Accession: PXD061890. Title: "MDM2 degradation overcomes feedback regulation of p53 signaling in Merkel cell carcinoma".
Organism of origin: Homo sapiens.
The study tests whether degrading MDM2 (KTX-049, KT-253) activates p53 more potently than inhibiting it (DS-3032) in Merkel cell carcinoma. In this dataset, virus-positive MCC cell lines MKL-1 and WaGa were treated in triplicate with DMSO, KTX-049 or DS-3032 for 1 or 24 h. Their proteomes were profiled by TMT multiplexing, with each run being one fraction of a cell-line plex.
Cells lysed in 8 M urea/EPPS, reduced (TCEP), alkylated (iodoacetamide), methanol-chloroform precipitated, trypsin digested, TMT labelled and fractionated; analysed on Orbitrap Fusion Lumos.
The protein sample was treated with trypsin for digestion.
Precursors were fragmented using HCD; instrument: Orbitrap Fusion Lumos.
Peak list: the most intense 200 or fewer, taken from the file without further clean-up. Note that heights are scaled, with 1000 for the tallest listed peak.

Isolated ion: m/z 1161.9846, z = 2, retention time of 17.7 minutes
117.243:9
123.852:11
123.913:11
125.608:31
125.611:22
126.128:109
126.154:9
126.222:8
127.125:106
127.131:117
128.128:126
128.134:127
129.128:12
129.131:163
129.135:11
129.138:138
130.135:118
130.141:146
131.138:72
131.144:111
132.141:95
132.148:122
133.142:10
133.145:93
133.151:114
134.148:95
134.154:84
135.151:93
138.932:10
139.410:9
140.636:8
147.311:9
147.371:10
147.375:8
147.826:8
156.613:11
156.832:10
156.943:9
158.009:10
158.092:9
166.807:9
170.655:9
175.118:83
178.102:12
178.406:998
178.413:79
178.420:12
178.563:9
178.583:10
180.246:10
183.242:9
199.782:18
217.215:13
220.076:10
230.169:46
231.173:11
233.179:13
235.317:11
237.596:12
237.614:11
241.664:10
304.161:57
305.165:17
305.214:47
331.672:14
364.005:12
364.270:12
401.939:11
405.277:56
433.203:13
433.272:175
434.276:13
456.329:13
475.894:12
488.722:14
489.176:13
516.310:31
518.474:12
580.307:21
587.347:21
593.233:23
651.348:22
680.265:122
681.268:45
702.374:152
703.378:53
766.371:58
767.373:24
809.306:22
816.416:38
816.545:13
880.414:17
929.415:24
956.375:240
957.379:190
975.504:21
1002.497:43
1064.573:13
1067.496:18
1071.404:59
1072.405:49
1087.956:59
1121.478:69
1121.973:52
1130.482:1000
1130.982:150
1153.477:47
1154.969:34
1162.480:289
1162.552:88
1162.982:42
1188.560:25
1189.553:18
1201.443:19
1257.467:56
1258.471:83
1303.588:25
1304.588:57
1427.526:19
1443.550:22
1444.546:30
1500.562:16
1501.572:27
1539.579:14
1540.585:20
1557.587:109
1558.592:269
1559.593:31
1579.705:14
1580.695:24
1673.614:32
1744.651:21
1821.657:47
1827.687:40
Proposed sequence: (tmtpro)-QM(ox)ADGGWGEDFESC(cam)EER, very strong
Elemental formula: C89[13C]7H140N24[15N]2O37S2
Mass error: +2.4 ppm
Intensity explained: 51%
Backbone bonds with an ion: 15 of 16
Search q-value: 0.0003
Taxon: Homo sapiens
Precursor neutral mass: 2321.955 Da
Order not shown by the fragments: G8-E9
Peak labels:
y7	956.375
y7 iso1	957.379
b1	433.272
reporter ion	129.131
b4-64	702.374
reporter ion	130.141
reporter ion	129.138
reporter ion	128.134
reporter ion	128.128
reporter ion	132.148
y5	680.265
reporter ion	130.135
reporter ion	127.131
reporter ion	133.151
reporter ion	131.144
reporter ion	126.128
y13	1557.587
reporter ion	127.125
reporter ion	132.141
reporter ion	134.148
reporter ion	133.145
reporter ion	135.151
reporter ion	134.154
y1	175.118
y10 iso1	1258.471
reporter ion	131.138
y8	1071.404
b4	766.371
y2	304.161
y10	1257.467
a1	405.277
b4-64 iso1	703.378
y8 iso1	1072.405
whole tag	305.214
y5 iso1	681.268
b7-64	1002.497
b6-64	816.416
b2-64	516.310
y11 iso1	1444.546
y12 iso1	1501.572
b9-64	1188.560
b10-64	1303.588
b4 iso1	767.373
y4	593.233
y6	809.306
y11	1443.550
b3	651.348
b2	580.307
b3-64	587.347
y13-18 iso1	1540.585
b9-64 iso1	1189.553
b6	880.414
y2 iso1	305.165
y12	1500.562
y13-18	1539.579
b12-64	1579.705
y3	433.203
b1 iso1	434.276
reporter ion	129.128
reporter ion	129.135
reporter ion	133.142
y1-17	158.092